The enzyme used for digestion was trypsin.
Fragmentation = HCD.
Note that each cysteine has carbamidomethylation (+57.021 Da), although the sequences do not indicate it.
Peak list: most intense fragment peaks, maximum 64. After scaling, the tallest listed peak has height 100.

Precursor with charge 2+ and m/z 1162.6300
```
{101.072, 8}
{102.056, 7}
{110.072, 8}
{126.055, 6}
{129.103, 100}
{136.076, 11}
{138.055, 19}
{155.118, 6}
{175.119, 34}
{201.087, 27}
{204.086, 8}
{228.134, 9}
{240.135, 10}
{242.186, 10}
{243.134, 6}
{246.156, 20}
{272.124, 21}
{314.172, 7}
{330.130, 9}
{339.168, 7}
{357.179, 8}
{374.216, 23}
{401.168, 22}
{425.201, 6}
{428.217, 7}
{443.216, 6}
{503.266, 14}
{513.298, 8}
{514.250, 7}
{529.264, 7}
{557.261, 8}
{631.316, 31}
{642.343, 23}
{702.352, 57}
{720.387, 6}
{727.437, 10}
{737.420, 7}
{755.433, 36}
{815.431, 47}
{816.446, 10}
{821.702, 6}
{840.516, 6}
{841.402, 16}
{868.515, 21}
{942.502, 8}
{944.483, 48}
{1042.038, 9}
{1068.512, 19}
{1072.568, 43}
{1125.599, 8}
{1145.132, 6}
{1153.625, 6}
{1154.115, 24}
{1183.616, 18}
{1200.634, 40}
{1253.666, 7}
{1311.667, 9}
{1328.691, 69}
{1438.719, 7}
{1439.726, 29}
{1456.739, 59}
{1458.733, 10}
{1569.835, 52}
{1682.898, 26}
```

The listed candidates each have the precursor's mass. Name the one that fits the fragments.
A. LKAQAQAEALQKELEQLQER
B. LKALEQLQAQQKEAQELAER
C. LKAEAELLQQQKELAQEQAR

Candidate C: LKAEAELLQQQKELAQEQAR.

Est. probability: 0.95
Peak labels:
ion	m/z
y11	1328.691
y12	1456.739
y6	702.352
y13	1569.835
y8	944.483
y7	815.431
y9	1072.568
y10	1200.634
b7	755.433
y1	175.119
y5	631.316
y12-NH3	1439.726
internal-AE	201.087
y14	1682.898
prec-NH3++	1154.115
b6	642.343
y3	374.216
internal-AEAE	401.168
b8	868.515
internal-AEA	272.124
y2	246.156
y10-NH3	1183.616
y4	503.266
b2	242.186
a7	727.437
internal-EAE	330.130
y18++	1042.038
y11-NH3	1311.667
b5	513.298
imm. Q	101.072
internal-AEL	314.172
y12-H2O	1438.719
imm. E	102.056
b7-H2O	737.420
a8	840.516
prec-H2O++	1153.625
internal-EL	243.134
internal-EAEL	443.216